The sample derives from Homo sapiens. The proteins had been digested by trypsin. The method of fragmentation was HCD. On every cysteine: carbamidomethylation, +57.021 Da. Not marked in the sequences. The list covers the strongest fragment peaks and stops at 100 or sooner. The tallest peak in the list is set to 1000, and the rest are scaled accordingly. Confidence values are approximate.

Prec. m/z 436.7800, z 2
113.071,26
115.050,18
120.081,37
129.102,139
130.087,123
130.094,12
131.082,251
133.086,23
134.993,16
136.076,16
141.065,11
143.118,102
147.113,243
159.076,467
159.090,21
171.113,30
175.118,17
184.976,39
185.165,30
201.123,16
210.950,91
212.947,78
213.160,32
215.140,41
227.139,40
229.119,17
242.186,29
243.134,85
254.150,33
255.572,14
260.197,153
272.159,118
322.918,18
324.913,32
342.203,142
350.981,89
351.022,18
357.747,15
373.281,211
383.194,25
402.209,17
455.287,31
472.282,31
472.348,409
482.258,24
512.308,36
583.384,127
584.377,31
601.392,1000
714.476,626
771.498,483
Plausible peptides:
  TGIQ[+0.9840]VLLK, probability 90%
Modified residues: deamidation on Q4
Chemical formula: C40H73N9O12
Precursor error: +8.7 ppm
Share of listed intensity explained: 85%
Protein's organism: Homo sapiens
What each peak is: 601.392 [y(5)]; 714.476 [y(6)]; 771.498 [y(7)]; 159.076 [b(2)]; 472.348 [y(4)]; 131.082 [a(2)]; 147.113 [y(1)]; 373.281 [y(3)]; 260.197 [y(2)]; 342.203 [int IQ[+0.9840]V]; 129.102 [y(1)-H2O]; 130.087 [y(1)-NH3]; 272.159 [b(3)]; 143.118 [int GI-CO]; 243.134 [int IQ[+0.9840]]; 215.140 [int IQ[+0.9840]-CO]; 254.150 [b(3)-H2O]; 213.160 [int VL]; 455.287 [int IQ[+0.9840]VL]; 185.165 [int VL-CO]; 171.113 [int GI]; 242.186 [y(2)-H2O]; 383.194 [b(4)-H2O]; 482.258 [b(5)-H2O]; 229.119 [int Q[+0.9840]V]; 201.123 [int Q[+0.9840]V-CO]; 141.065 [b(2)-H2O]